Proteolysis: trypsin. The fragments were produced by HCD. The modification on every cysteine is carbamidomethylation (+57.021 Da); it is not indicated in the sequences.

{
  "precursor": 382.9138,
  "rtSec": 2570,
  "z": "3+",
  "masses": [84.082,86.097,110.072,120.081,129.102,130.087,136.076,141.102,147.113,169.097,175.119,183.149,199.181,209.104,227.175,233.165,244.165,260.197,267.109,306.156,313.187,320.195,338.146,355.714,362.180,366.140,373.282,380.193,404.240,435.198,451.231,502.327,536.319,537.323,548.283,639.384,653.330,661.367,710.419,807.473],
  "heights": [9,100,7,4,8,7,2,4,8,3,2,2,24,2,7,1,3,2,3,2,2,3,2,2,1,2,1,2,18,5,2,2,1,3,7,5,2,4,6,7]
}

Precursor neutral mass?
1145.720 Da = 3 × (m/z − 1.00728).

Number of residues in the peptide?
10 residues in total.

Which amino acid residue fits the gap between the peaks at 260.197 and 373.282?
The residue mass of leucine or isoleucine (L/I) is 113.084, which matches the gap of 113.085.

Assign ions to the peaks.
84.082 Imm-K-NH3
86.097 Imm-L/I
110.072 Imm-H
129.102 y1-H2O
130.087 y1-NH3
141.102 internal PA-CO
147.113 y1
169.097 internal PA
199.181 a2
209.104 internal AH
227.175 b2
260.197 y2
267.109 internal HE
306.156 internal PAH
320.195 y5++
338.146 internal AHE
355.714 y6++
362.180 internal HEL-H2O
373.282 y3
380.193 internal HEL
404.240 y7++
435.198 internal PAHE
451.231 internal AHEL
502.327 y4
548.283 internal PAHEL
639.384 y5
661.367 internal PAHELL
710.419 y6
807.473 y7

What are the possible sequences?
#1 LLLPAHELLK | 0.90
#2 SIISM[Oxidation]IILLK | 0.05

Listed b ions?
b2.